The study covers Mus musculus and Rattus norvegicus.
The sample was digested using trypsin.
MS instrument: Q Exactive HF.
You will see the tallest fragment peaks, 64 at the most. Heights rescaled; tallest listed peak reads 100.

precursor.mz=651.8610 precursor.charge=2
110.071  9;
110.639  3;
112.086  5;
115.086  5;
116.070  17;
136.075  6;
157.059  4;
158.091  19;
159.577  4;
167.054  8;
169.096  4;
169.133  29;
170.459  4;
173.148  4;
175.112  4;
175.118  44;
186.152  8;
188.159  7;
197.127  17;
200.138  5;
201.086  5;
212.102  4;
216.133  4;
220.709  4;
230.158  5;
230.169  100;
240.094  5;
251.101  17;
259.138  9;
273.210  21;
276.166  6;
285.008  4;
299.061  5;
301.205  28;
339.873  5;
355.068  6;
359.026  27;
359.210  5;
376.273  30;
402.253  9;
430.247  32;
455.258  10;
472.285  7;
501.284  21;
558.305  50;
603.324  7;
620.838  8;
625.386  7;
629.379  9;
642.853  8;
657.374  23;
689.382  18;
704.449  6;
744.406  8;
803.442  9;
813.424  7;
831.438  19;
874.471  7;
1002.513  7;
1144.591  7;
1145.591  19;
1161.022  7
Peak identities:
y1 +R	175.118
y2 +T	276.166
y4 +PV	472.285
y10	1002.513
b1 +[TMT6plex]-A	301.205
b2 +E	430.247
b3 +A	501.284
b4 +G	558.305
b5 +V	657.374
b6 +S	744.406
b7 +S	831.438
y1-NH3	158.091
y2-NH3	259.138
y4-NH3	455.258
b7-H2O	813.424
a1	273.210
a2	402.253
a5	629.379
a7	803.442
prec-H2O++	642.853
internal PV-CO	169.133
internal PV	197.127
internal EA	201.086
Imm-R-NH3	112.086
cleaved tag	230.169
Ranking:
- [TMT6plex]-AEAGVSSPVTR 99%
Modifications: a TMT 6/10/11-plex tag on the N-terminus | Molecular formula: C52[13C]4H96N15[15N]O19 | Theoretical neutral mass: 1301.7142 Da | Bonds covered: 9 of 10 | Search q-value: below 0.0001 | Source protein: Unconventional myosin-IXb (Myo9b, Q63358) | Protein positions: 712-722 | Organism: Rattus norvegicus | Residues the ladder does not order: P8-V9